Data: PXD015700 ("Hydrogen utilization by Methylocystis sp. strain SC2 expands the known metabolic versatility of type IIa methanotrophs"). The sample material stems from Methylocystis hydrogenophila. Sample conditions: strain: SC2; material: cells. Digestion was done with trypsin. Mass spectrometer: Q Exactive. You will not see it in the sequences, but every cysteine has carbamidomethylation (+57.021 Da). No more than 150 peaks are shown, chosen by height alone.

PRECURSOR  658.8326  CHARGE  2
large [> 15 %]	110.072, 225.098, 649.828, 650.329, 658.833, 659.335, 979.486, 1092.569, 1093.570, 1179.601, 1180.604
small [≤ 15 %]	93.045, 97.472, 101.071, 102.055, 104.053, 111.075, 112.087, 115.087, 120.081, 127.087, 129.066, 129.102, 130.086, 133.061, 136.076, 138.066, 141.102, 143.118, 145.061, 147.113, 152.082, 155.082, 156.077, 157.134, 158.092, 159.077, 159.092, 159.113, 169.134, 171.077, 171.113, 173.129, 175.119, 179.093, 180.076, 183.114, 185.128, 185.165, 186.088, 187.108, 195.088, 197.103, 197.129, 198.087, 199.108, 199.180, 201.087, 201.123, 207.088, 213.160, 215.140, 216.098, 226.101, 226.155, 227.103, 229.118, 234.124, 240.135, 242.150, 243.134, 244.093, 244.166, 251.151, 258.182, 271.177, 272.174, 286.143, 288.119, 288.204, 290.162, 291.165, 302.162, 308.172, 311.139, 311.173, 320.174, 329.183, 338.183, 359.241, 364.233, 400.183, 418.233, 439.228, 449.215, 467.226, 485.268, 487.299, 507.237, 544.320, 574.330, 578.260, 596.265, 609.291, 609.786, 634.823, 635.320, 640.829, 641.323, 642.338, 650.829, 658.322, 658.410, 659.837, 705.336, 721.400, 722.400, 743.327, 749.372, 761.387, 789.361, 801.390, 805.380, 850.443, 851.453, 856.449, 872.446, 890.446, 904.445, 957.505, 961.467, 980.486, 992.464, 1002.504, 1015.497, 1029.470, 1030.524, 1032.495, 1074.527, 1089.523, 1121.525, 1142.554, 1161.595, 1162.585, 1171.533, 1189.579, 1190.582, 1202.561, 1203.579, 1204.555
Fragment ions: 101.071: Q immonium; 102.055: E immonium; 110.072: H immonium; 111.075: H immonium iso1; 112.087: R-NH3 immonium; 120.081: F immonium; 157.134: int AL-CO; 158.092: y1-NH3; 173.129: int SI-CO; 175.119: y1; 183.114: int SI-H2O; 185.128: int AL; 197.103: a2; 198.087: int SQ-H2O; 201.123: int SI; 207.088: b2-H2O; 215.140: int IE-CO; 216.098: int SQ; 225.098: b2; 226.101: b2 iso1; 243.134: int IE; 271.177: y2-NH3; 288.204: y2; 320.174: b3-H2O; 338.183: b3; 359.241: y3; 439.228: a4; 449.215: b4-H2O; 467.226: b4; 487.299: y4; 574.330: y5; 578.260: b5-H2O; 596.265: b5; 649.828: precursor-H2O²⁺; 650.329: precursor-H2O²⁺ iso1; 650.829: precursor-H2O²⁺ iso2; 658.833: precursor²⁺; 659.335: precursor²⁺ iso1; 659.837: precursor²⁺ iso2; 721.400: y6; 722.400: y6 iso1; 850.443: y7; 851.453: y7 iso1; 961.467: y8-H2O; 979.486: y8; 980.486: y8 iso1; 1029.470: b9; 1092.569: y9; 1093.570: y9 iso1; 1142.554: b10; 1161.595: y10-H2O; 1179.601: y10; 1180.604: y10 iso1
Ranking: {"HSIEEFSQALR": "99%"}
Elemental formula: C57H89N17O19; Calculated mass: 1315.6521 Da; Share of listed intensity explained: 77%; Measured neutral mass: 1315.651 Da